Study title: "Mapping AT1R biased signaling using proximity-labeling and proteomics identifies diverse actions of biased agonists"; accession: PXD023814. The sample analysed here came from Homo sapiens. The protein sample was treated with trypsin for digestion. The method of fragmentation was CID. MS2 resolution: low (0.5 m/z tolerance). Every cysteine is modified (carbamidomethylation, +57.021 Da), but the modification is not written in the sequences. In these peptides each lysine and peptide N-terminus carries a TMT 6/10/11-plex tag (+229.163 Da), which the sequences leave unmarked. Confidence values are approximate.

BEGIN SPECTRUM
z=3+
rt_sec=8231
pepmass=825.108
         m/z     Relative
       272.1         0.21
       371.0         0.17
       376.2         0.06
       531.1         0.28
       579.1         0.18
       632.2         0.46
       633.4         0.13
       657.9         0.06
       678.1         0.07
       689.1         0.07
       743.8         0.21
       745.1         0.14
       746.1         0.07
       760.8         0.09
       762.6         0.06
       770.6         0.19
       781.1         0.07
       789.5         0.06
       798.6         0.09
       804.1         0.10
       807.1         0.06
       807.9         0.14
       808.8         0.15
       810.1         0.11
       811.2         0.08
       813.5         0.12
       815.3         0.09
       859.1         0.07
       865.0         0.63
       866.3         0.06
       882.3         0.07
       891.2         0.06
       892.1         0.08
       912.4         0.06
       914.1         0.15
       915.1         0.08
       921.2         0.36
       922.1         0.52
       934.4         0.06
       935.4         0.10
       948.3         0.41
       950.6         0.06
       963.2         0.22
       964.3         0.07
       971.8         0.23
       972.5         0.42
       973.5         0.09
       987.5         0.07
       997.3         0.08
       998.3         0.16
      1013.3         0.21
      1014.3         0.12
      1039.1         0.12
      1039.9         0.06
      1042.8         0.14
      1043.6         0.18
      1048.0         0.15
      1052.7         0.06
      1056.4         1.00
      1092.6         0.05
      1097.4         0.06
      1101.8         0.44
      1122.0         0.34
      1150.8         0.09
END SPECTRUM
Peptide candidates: {"IEEDVVVTDSGIELLTCVPR": "90%"}
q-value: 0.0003
Protein match: Xaa-Pro dipeptidase (PEPD, P12955)
Position in protein: 451-470
Protein's organism: Homo sapiens
Residues the ladder does not order: I1-V5, T8-S10, G11-I12, P19-R20
Identified fragments:
y2 272.1
y3 371.0
y4 531.1
y10++ 579.1
y5 632.2
y5 isotope 633.4
b12++ 743.8
y6 745.1
y6 isotope 746.1
b13++ 808.8
b5 815.3
b14++ 865.0
b15-H2O++ 912.4
b6 914.1
b6 isotope 915.1
b15++ 921.2
b16++ 972.5
y8 987.5
b7 1013.3
b7 isotope 1014.3
b17-H2O++ 1042.8
b18-H2O++ 1092.6
b18++ 1101.8